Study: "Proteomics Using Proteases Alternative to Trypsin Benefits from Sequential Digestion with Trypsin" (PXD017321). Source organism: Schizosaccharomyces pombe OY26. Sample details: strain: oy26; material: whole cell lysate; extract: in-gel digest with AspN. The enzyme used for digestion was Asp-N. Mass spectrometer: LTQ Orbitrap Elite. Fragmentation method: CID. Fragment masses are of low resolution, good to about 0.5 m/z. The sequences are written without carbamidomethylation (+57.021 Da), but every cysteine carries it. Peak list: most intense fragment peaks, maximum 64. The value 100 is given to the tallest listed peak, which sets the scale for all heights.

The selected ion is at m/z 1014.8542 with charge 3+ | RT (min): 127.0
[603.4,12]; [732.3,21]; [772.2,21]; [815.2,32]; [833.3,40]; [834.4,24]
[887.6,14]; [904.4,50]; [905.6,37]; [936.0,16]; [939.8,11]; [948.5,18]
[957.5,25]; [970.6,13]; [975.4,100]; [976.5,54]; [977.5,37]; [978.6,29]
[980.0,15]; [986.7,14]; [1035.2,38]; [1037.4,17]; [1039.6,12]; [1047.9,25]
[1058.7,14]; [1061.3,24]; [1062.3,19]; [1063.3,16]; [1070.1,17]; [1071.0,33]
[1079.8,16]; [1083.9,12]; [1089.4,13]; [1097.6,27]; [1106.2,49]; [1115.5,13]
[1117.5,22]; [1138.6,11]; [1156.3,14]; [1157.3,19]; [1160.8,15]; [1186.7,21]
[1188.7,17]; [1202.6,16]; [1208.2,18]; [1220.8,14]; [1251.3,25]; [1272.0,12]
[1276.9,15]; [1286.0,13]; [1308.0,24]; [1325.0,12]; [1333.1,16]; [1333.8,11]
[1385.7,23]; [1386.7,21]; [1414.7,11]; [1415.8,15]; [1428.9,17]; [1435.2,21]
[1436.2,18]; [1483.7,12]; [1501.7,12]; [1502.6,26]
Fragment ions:
603.4,y5
732.3,y6
815.2,y15++
833.3,y7
834.4,y7 iso1
904.4,y8
905.6,y8 iso1
957.5,y9-H2O
975.4,y9
976.5,y9 iso1
1070.1,b20++
1089.4,b10
1156.3,b22++
1202.6,y11
1220.8,b23++
1333.1,y25++
1414.7,b13
1501.7,b14
Rank 1: DYVGGPEYAHVLLSPLENLAATEETVVR
Confidence: 90%
Molecular formula: C136H212N34O45
Theoretical neutral mass: 3041.5346 Da
Share of listed intensity explained: 36%
Bond coverage: 10 of 27
Taxon: Schizosaccharomyces pombe
Observed mass: 3041.541 Da
Stretches of unproven order: D1-V3, G4-H10, V11-L13, P15-E17, N18-L19, E24-R28